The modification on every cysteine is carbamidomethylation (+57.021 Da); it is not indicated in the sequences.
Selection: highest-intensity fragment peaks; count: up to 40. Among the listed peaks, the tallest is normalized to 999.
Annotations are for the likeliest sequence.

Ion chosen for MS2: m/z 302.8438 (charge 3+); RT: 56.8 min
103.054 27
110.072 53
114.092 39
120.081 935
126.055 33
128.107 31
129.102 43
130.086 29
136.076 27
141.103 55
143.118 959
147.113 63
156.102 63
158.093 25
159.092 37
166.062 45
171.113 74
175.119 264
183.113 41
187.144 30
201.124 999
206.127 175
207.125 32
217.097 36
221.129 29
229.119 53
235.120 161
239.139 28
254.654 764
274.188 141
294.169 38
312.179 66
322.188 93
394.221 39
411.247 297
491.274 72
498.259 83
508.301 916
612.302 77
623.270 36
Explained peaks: 175.12 [y1+ +R] | 274.19 [y2+ +V] | 411.25 [y3+ +H] | 206.13 [y3++] | 508.30 [y4+ +P] | 254.65 [y4++] | 171.11 [b2+ +GL] | 158.09 [y1-NH3+] | 394.22 [y3-NH3+] | 491.27 [y4-NH3+] | 143.12 [a2+] | 201.12 [int LD-CO] | 207.13 [int PH-CO] | 229.12 [int LD] | 235.12 [int PH] | 110.07 [immonium H]
First choice: GLDIPHVR
Assignment confidence: 99%
Other possibilities: none
PTMs: none
Chemical formula: C40H67N13O11
Calculated mass: 905.5083 Da
Backbone bonds with an ion: 5 of 7
Neutral mass: 905.510 Da
Order taken from the database: G1-L2, D3-I4

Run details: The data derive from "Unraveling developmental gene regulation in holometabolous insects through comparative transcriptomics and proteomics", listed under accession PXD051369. Organism of origin: Bombyx mori. Protease: trypsin. Run on Orbitrap Exploris 480, fragmented with HCD.